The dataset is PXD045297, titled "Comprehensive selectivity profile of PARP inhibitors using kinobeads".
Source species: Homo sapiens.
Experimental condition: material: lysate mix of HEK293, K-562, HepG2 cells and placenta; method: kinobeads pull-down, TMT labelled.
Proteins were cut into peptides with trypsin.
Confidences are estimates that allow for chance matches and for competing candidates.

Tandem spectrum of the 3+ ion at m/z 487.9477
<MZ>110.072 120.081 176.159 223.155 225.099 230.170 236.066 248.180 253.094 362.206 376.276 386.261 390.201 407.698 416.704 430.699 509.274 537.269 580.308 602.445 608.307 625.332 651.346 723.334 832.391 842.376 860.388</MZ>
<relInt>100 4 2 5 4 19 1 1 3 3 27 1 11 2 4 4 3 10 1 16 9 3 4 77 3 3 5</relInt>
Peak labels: 376.276 (y1 +K[+229.1629]), 602.445 (y3 +IL), 390.201 (b1 +[+229.1629]-C[+57.0215]), 537.269 (b2 +F), 608.307 (b3 +A), 723.334 (b4 +D), 860.388 (b5 +H), 430.699 (b5^2+), 842.376 (b5-H2O), 362.206 (a1), 509.274 (a2), 580.308 (a3), 832.391 (a5), 225.099 (int DH-CO), 253.094 (int DH), 110.072 (imm H), 120.081 (imm F), 230.170 (intact tag)
Matches:
  [+229.1629]-C[+57.0215]FADHILK[+229.1629] (confident, 99%)
PTMs: a TMT 6/10/11-plex tag on the N-terminus, carbamidomethylation on C1 and a TMT 6/10/11-plex tag on K8 | Formula: C61[13C]8H110N14[15N]2O16S | Matched intensity: 93% | Backbone bonds with an ion: 6 of 7 | Species: Homo sapiens | Neutral mass: 1460.821 Da | Peptide ends: one end was not made by the enzyme | Residues whose order the peaks leave open: none